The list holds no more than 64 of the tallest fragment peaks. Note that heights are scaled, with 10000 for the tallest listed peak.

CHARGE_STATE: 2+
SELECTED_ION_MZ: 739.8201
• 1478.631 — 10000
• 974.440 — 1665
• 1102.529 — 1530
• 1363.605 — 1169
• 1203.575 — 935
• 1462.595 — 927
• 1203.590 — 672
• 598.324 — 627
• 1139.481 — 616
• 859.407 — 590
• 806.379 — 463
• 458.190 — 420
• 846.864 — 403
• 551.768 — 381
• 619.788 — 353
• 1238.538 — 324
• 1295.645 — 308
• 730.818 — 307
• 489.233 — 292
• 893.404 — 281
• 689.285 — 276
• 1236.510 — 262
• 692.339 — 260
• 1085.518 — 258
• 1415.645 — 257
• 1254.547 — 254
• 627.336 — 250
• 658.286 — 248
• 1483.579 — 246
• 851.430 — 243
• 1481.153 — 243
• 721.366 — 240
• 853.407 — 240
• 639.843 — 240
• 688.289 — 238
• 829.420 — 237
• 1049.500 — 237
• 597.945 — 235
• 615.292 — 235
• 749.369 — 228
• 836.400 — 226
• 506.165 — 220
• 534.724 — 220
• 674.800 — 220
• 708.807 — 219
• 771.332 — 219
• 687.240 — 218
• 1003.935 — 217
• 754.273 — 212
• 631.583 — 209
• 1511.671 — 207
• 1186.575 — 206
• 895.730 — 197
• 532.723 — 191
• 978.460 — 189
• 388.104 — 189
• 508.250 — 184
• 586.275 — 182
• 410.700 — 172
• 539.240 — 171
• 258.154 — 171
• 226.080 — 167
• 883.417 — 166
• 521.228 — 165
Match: DC[Carbamidomethyl]TKDC[Carbamidomethyl]TFIYR (0.99)
Theoretical neutral mass: 1477.6330 Da
From protein: Glycosylphosphatidylinositol anchored molecule like 2 (Gml2, G5E8L7)
Position in protein: 90-100
Species: Mus musculus
Precursor neutral mass: 1477.626 Da
Order not shown by the fragments: C6-R11
Assigned peaks:
1478.631,prec
974.440,y7
1102.529,y8
1363.605,y10
1203.575,y9
859.407,y6
551.768,y8 2+
730.818,prec-H2O 2+

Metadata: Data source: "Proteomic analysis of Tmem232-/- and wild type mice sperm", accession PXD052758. The material is from Mus musculus. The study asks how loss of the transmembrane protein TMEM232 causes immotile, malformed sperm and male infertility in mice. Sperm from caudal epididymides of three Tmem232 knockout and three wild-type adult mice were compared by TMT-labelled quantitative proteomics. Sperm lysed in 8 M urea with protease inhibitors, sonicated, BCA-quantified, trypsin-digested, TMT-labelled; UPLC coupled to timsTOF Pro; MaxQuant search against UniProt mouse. Sample conditions: material: sperm from caudal epididymis; time: 8 weeks old; multiplexed genotypes: Tmem232 knockout and wild type. Proteins were proteolysed with trypsin. The instrument was timsTOF Pro. The software merged each recognised isotope cluster into one peak at charge 1.